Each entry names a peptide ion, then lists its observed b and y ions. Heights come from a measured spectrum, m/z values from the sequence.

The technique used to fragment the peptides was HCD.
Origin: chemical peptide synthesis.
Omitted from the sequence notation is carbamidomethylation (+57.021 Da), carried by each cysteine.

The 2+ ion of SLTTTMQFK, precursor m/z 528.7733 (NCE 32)
147.11;36 <y1>,
201.12;87 <b2>,
294.18;20 <y2>,
302.17;8 <b3>,
422.24;12 <y3>,
553.28;20 <y4>,
654.33;40 <y5>,
755.38;41 <y6>,
856.42;100 <y7>

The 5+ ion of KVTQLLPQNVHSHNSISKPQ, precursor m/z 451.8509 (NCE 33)
147.08;79 <y1>,
228.17;6 <b2>,
229.14;2 <b4++>,
244.13;100 <y2>,
285.68;2 <b5++>,
329.22;4 <b3>,
333.17;3 <y9+++>,
372.22;8 <y3>,
455.74;11 <y8++>,
457.28;30 <b4>,
459.26;18 <y4>,
499.26;11 <y9++>,
524.93;81 <y14+++>,
562.63;4 <y15+++>,
567.79;9 <y10++>,
570.36;53 <b5>,
572.34;6 <y5>,
600.32;3 <y16+++>,
617.32;4 <y11++>,
659.37;7 <y6>,
674.34;14 <y12++>,
738.37;5 <y13++>,
773.42;6 <y7>,
910.47;3 <y8>

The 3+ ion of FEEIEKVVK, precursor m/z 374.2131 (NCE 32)
147.11;100 <y1>,
246.18;48 <y2>,
277.12;25 <b2>,
345.25;19 <y3>,
406.16;20 <b3>,
473.34;28 <y4>,
602.39;43 <y5>,
715.47;34 <y6>

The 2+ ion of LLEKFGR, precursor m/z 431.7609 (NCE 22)
175.12;1 <y1>,
227.18;34 <b2>,
232.14;4 <y2>,
254.16;2 <y4++>,
318.68;21 <y5++>,
356.22;6 <b3>,
375.22;51 <y6++>,
379.21;21 <y3>,
484.31;2 <b4>,
507.30;30 <y4>,
631.38;1 <b5>,
636.35;100 <y5>,
688.40;1 <b6>,
749.43;14 <y6>

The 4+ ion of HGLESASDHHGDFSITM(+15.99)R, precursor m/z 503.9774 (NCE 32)
175.12;11 <y1>,
195.09;26 <b2>,
212.10;7 <y3++>,
268.65;4 <y4++>,
308.17;18 <b3>,
322.15;10 <y2>,
415.17;32 <b12+++>,
423.20;100 <y3>,
437.21;22 <b4>,
464.20;4 <b13+++>,
467.70;3 <b9++>,
493.21;11 <b14+++>,
524.25;20 <b5>,
536.29;26 <y4>,
540.25;4 <y9++>,
564.74;7 <b11++>,
595.28;9 <b6>,
608.78;4 <y10++>,
622.26;68 <b12++>,
623.32;15 <y5>,
695.79;20 <b13++>,
709.81;8 <y12++>,
739.31;16 <b14++>,
745.33;1 <y13++>,
770.39;3 <y6>,
788.84;2 <y14++>,
797.34;15 <b8>,
934.40;12 <b9>,
942.43;5 <y8>,
1079.49;2 <y9>

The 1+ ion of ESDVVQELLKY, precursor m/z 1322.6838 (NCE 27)
310.18;10 <y2>,
332.11;7 <b3>,
423.26;5 <y3>,
431.18;18 <b4>,
530.25;25 <b5>,
536.34;15 <y4>,
658.30;29 <b6>,
665.39;23 <y5>,
787.35;72 <b7>,
793.45;25 <y6>,
892.51;13 <y7>,
900.43;100 <b8>,
991.58;19 <y8>,
1013.51;52 <b9>,
1141.61;15 <b10>

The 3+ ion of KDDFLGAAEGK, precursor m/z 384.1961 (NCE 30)
147.11;29 <y1>,
204.13;72 <y2>,
244.13;49 <b2>,
310.16;8 <b5++>,
333.18;25 <y3>,
359.16;22 <b3>,
404.21;54 <y4>,
475.25;19 <y5>,
506.22;71 <b4>,
532.27;100 <y6>,
676.33;8 <b6>

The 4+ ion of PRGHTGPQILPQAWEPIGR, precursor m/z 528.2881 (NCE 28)
175.12;3 <y1>,
221.64;20 <y4++>,
232.14;7 <y2>,
345.22;4 <y3>,
353.20;3 <b10+++>,
379.20;3 <y6++>,
385.55;2 <b11+++>,
416.21;10 <b8++>,
428.24;4 <b12+++>,
442.28;100 <y4>,
448.24;2 <b4>,
451.92;4 <b13+++>,
472.76;28 <b9++>,
513.94;3 <b14+++>,
527.28;4 <y9++>,
529.30;73 <b10++>,
549.29;2 <b5>,
556.96;2 <b15+++>,
571.32;32 <y5>,
577.83;6 <b11++>,
606.31;1 <b6>,
641.85;34 <b12++>,
677.37;71 <b13++>,
757.40;18 <y6>,
770.41;12 <b14++>,
828.44;8 <y7>,
831.42;1 <b8>,
834.93;5 <b15++>,
944.51;2 <b9>,
956.49;1 <y8>,
1053.55;1 <y9>,
1057.59;10 <b10>